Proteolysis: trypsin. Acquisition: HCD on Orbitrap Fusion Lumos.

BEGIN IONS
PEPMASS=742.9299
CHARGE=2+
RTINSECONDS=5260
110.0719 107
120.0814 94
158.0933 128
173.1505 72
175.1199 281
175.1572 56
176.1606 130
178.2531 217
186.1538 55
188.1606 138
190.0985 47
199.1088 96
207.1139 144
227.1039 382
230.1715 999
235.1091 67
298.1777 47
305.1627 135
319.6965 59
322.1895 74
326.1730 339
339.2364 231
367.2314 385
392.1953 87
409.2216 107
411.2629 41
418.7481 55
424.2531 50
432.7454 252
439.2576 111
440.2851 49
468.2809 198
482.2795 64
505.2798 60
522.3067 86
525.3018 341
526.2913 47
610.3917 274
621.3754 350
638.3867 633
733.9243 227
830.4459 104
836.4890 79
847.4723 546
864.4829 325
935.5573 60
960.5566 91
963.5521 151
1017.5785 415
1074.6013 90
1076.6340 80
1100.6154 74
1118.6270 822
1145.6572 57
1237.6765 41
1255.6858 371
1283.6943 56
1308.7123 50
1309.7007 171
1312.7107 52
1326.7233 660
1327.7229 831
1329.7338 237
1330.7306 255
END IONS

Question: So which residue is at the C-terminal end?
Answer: It is arginine (R).

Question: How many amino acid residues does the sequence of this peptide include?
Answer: Length: 11 residues.

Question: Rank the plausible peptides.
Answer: [+229.1629]-HTGLPEVLSFR (very strong)

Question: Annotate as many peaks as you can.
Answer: 230.1715 tag ion, 1118.6270 y10, 638.3867 b4, 847.4723 y7, 1017.5785 y9, 367.2314 b1, 227.1039 internal PE, 621.3754 y5, 525.3018 b3, 326.1730 internal PEV, 864.4829 b6, 175.1199 y1, 610.3917 a4, 432.7454 b6^2, 339.2364 a1, 733.9243 p-H2O^2, 468.2809 b2, 963.5521 b7, 207.1139 internal SF-CO, 305.1627 y2-NH3, 158.0933 y1-NH3, 439.2576 internal LPEV, 409.2216 y3, 110.0719 immonium H, 830.4459 y7-NH3, 199.1088 internal PE-CO, 120.0814 immonium F, 960.5566 y8, 392.1953 y3-NH3, 522.3067 y4, 1076.6340 b8, 836.4890 a6, 322.1895 y2, 1100.6154 y10-H2O, 235.1091 internal SF, 482.2795 b7^2, 935.5573 a7, 505.2798 y4-NH3, 1145.6572 b9-H2O, 440.2851 a2, 526.2913 internal PEVLS

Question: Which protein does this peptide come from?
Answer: Diaminopimelate decarboxylase (lysA, B8G0D4), residues 131 to 141.

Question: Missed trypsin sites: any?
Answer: Count: 0.

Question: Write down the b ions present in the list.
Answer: b1, b2, b3, b4, b6, b7 and b8.